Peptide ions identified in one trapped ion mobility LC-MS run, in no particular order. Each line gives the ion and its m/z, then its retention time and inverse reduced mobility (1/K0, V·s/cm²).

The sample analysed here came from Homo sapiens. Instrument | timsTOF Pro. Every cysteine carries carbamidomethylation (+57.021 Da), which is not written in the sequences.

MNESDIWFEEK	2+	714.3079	59.6	0.978
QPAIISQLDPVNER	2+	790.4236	62.1	1.045
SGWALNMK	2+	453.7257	45.4	0.796
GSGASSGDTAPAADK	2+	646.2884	10.5	0.921
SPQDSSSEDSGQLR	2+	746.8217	20.5	0.980
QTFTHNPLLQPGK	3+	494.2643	40.0	0.812
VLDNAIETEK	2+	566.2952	33.3	0.896
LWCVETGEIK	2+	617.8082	54.0	0.916
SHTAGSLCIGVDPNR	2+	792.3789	37.2	1.039
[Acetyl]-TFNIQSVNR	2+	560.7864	35.4	0.881
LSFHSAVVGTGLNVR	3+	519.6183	54.1	0.824
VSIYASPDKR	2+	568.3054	24.6	0.932
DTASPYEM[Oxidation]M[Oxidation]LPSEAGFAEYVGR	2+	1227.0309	75.5	1.268
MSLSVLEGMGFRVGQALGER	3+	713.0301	73.8	0.893
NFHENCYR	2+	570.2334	14.8	0.882
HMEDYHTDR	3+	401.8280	3.9	0.758
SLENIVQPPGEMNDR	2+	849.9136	56.4	1.100
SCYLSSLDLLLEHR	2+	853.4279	79.6	1.142
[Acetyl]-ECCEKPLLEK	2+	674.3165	32.1	0.975
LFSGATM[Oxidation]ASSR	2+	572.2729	26.9	0.881
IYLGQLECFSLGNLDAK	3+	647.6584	90.0	0.921
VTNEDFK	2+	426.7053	16.7	0.772
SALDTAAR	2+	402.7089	17.8	0.760
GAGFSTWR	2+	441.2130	36.3	0.782
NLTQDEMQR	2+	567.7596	24.7	0.882
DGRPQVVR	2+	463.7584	13.7	0.798
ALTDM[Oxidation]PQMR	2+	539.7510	30.2	0.859
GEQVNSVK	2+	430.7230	3.0	0.774
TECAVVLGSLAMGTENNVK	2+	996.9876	67.9	1.184
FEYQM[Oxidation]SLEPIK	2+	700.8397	53.4	1.000
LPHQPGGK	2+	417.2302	4.0	0.761
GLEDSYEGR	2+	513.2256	27.9	0.842
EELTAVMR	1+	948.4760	39.1	1.270
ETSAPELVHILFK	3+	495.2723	75.8	0.836
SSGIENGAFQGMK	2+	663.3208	40.6	0.933
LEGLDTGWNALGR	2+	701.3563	66.7	0.974
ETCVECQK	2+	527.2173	4.0	0.852
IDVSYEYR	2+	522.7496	40.1	0.859
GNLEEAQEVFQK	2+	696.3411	47.6	0.985
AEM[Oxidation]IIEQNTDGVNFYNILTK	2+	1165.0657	83.6	1.282
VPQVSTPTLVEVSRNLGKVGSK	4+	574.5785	61.8	0.853
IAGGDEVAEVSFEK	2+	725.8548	50.4	0.984
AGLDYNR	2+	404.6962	21.4	0.763
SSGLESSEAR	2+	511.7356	13.5	0.841
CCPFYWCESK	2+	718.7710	52.1	0.980
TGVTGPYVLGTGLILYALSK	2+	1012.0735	106.5	1.204
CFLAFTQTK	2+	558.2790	54.2	0.892
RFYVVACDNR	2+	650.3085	31.3	0.933
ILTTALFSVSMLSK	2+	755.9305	89.2	1.045
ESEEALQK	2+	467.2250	12.7	0.815
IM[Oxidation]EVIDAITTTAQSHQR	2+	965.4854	53.0	1.239
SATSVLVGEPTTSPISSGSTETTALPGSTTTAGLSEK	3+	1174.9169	71.4	1.324
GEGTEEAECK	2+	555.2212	2.7	0.849
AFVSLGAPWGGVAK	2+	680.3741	72.2	0.982
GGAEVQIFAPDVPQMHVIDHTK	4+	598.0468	66.6	0.842
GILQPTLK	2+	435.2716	42.5	0.798
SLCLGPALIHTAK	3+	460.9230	53.3	0.818
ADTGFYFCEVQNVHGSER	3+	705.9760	53.2	0.947